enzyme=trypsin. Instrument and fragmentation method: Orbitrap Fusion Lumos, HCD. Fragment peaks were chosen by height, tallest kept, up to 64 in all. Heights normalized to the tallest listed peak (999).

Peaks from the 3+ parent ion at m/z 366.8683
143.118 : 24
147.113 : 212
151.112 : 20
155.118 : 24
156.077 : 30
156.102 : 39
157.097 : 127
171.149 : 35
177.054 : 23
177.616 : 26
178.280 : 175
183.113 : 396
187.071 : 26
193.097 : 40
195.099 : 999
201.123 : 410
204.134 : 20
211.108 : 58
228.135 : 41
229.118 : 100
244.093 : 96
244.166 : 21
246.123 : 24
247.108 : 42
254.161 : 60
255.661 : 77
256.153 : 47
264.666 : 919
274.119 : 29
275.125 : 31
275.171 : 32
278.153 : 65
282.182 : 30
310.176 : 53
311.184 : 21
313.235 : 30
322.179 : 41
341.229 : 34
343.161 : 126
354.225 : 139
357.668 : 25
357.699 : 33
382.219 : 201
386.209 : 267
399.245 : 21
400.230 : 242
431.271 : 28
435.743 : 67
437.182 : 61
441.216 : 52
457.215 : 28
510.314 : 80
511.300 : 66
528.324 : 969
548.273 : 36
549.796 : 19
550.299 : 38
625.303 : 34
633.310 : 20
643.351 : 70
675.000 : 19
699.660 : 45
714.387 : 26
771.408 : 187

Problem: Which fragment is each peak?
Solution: 528.32 y(5) | 264.67 y(5)(2+) | 201.12 a(2) | 386.21 y(8)(2+) | 147.11 y(1) | 382.22 internal-PRGA | 771.41 y(8) | 157.10 internal-VG | 343.16 internal-VGAD | 229.12 b(2) | 244.09 internal-GAD | 643.35 y(6) | 435.74 y(9)(2+) | 511.30 y(5)-NH3 | 254.16 internal-PR | 211.11 b(2)-H2O | 310.18 b(3)-H2O | 256.15 y(5)-NH3(2+) | 322.18 y(6)(2+) | 228.14 internal-VGA | 357.70 y(7)(2+) | 275.17 y(3) | 431.27 y(4) | 187.07 internal-AD | 714.39 y(7) | 311.18 internal-PRG | 549.80 p(2+)

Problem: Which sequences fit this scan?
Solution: EVVGADPRGAK - 99%

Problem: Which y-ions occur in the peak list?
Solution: y1, y3, y4, y5, y6, y7, y8 and y9.

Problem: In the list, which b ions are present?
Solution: b2.